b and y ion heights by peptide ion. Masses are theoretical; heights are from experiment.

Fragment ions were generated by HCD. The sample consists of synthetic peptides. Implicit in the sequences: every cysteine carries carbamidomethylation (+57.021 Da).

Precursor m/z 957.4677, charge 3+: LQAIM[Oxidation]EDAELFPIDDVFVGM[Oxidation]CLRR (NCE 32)
175.119 110 y1
242.150 999 b2
313.187 997 b3
404.699 19 y6++
426.271 81 b4
527.768 13 y8++
573.307 27 b5
577.302 151 y9++
634.816 212 y10++
692.329 23 y11++
702.349 23 b6
797.397 315 y13++
808.392 20 y6
817.376 25 b7
870.932 213 y14++
927.474 207 y15++
991.995 135 y16++
1017.456 17 b9
1027.514 241 y17++
1054.528 18 y8
1085.027 180 y18++
1149.548 223 y19++
1153.597 56 y9
1223.066 171 y20++
1268.624 49 y10
1279.608 63 y21++
1315.127 75 y22++

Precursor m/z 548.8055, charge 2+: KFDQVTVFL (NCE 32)
132.102 426 y1
276.171 32 b2
279.170 999 y2
309.666 11 b5++
360.190 89 b6++
519.256 125 b4
618.325 270 b5
719.372 355 b6
818.441 842 b7
965.509 171 b8

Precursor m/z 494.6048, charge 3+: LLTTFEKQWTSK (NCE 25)
147.113 12 y1
227.175 113 b2
234.145 24 y2
325.169 3 y5++
328.223 9 b3
335.193 16 y3
389.216 6 y6++
453.738 5 y7++
521.272 17 y4
527.272 90 y8++
577.796 103 y9++
628.320 999 y10++
649.330 24 y5
684.862 284 y11++
777.425 21 y6
906.468 22 y7
1053.536 27 y8
1154.584 5 y9

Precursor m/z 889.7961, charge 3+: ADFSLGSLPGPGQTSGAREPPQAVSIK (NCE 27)
147.113 19 y1
187.071 2 b2
260.197 14 y2
334.140 6 b3
347.229 47 y3
421.172 10 b4
446.297 12 y4
517.334 8 y5
534.256 6 b5
591.277 6 b6
678.309 4 b7
742.446 14 y7
791.393 8 b8
813.434 34 y16++
839.499 4 y8
861.960 10 y17++
888.446 40 b9
890.471 999 y18++
938.997 162 y19++
995.539 13 y20++
1011.998 7 b21++
1039.055 10 y21++
1042.520 4 b11
1067.566 35 y22++
1124.108 4 y23++

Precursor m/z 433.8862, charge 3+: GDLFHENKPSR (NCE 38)
173.056 124 b2
175.119 449 y1
180.106 104 y3++
262.151 165 y2
286.140 125 b3
301.174 20 y5++
359.204 958 y3
434.225 999 y7++
487.299 117 y4
507.759 186 y8++
564.301 21 y9++
601.342 414 y5
730.384 558 y6
867.443 110 y7